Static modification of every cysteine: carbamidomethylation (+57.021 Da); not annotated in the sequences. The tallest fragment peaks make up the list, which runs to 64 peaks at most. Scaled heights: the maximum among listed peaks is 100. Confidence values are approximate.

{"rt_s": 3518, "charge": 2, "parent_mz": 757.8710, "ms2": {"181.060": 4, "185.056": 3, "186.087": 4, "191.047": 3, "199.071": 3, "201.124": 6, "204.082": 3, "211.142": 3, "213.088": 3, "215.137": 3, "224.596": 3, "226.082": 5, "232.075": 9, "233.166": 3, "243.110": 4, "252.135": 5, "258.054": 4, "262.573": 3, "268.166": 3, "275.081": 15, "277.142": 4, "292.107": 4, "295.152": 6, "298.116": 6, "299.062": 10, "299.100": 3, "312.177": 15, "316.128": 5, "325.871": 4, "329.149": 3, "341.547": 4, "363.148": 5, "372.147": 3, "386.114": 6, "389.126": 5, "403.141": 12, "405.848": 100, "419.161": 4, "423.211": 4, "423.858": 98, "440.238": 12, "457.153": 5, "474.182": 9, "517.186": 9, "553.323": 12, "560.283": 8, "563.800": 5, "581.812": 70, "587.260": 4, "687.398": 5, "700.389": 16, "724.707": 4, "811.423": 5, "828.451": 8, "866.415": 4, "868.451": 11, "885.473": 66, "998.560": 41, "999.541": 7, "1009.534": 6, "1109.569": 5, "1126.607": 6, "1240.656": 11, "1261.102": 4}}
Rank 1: [+43.0058]-ACNQLGQFLQHR
Conf.: good, 90%
Elemental formula: C63H99N23O19S; Calculated monoisotopic mass: 1513.7208 Da; Precursor error: +4.4 ppm; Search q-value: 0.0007; Order taken from the database: A1-C2, H11-R12
Matched peaks:
- 885.473: y7
- 998.560: y8
- 700.389: y5
- 275.081: b2
- 312.177: y2
- 440.238: y3
- 553.323: y4
- 403.141: int CNQ
- 1240.656: y10
- 868.451: y7-NH3
- 517.186: b4
- 828.451: y6
- 1126.607: y9
- 295.152: y2-NH3
- 811.423: y6-NH3
- 389.126: b3
- 423.211: y3-NH3

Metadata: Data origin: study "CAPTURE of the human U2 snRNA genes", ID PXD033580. The biological material was derived from Homo sapiens. Sample conditions: strain: HEK293 stably expressing dCas9BAP and BirA; material: crosslinked chromatin; treatment: no guide (dCas9 alone); extract: streptavidin pull-down of biotinylated dCas9 (CAPTURE). Peptides were produced with trypsin as the protease. Instrument used: Q Exactive. Fragmentation used: HCD.